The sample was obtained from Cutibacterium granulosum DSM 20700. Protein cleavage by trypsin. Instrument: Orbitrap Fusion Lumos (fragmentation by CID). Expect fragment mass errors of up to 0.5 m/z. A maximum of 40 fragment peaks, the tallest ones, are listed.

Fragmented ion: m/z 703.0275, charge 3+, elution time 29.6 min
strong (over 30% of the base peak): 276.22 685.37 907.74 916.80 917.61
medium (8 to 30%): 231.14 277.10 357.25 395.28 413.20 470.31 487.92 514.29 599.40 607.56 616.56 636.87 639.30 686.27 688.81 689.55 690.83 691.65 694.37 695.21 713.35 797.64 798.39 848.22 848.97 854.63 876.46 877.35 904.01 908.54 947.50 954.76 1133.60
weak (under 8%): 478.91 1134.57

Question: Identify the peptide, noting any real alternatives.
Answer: FKHTPHLLGEAYNWHTR
Match confidence: 0.99
Could also be: none

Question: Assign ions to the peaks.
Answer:
| m/z | ion |
|---|---|
| 916.80 | y_15^2+ or b_15^2+ |
| 276.22 | y_2 or b_2 |
| 907.74 | b_15-H2O^2+ or y_15-H2O^2+ |
| 797.64 | y_13^2+ |
| 616.56 | b_11^2+ |
| 876.46 | y_6 |
| 848.22 | y_14^2+ or b_14^2+ |
| 713.35 | y_5 |
| 413.20 | y_3 or b_3 |
| 607.56 | b_11-H2O^2+ |
| 1133.60 | y_9 |
| 877.35 | y_6 13C |
| 599.40 | y_4 |
| 357.25 | y_5^2+ |
| 947.50 | y_7 |
| 487.92 | b_8^2+ |
| 514.29 | b_4 |
| 395.28 | b_3-H2O or y_3-H2O |
| 1134.57 | y_9 13C |
| 478.91 | b_8-H2O^2+ |

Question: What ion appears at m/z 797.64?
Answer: The peak at m/z 797.64 is the ion y_13^2+, which here means the last 13 residues (PHLLGEAYNWHTR), charge 2+.

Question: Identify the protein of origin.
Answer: Acetyl-CoA hydrolase (L860_06380, A0A9X5R3K9), residues 478 to 494 (not unique: other genes encoding it, 1).

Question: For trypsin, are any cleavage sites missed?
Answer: The sequence shows 1: after K2.